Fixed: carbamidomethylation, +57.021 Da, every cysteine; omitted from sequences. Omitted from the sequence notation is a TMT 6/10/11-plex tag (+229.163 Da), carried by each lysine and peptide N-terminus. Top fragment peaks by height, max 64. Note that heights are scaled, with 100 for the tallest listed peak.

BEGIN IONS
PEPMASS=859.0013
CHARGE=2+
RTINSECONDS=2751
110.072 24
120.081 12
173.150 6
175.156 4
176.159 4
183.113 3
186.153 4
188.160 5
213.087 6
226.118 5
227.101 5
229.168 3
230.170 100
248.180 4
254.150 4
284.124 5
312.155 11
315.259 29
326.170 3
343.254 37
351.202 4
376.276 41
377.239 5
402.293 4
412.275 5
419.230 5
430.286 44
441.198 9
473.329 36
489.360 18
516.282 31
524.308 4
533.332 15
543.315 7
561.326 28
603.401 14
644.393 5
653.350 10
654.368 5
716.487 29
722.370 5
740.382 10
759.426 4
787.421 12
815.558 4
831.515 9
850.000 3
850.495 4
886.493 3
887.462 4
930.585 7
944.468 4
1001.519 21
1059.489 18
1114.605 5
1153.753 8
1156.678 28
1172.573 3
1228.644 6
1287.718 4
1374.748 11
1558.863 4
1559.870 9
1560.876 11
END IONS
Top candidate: ISMPEVDLNLK 99%
Mods: only the fixed ones; Molecular formula: C71[13C]8H135N15[15N]2O22S; Calculated monoisotopic mass: 1715.9897 Da; Precursor mass error: -1.0 ppm; Matched intensity: 64%; Bonds covered: 9 of 10; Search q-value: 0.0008; Observed mass: 1715.988 Da
Ions assigned: 376.276 -> y1; 489.360 -> y2; 603.401 -> y3; 716.487 -> y4; 831.515 -> y5; 930.585 -> y6; 1156.678 -> y8; 1287.718 -> y9; 1374.748 -> y10; 343.254 -> b1; 430.286 -> b2; 561.326 -> b3; 787.421 -> b5; 886.493 -> b6; 1001.519 -> b7; 1114.605 -> b8; 1228.644 -> b9; 412.275 -> b2-H2O; 543.315 -> b3-H2O; 315.259 -> a1; 402.293 -> a2; 533.332 -> a3; 759.426 -> a5; 850.000 -> precursor-H2O++; 850.495 -> precursor-NH3++; 227.101 -> internal PE; 326.170 -> internal PEV; 441.198 -> internal PEVD; 230.170 -> tag ion

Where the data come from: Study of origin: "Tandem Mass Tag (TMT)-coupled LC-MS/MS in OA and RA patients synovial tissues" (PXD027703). The specimen is from Homo sapiens. Protein cleavage by trypsin. Run on Q Exactive, fragmented with HCD.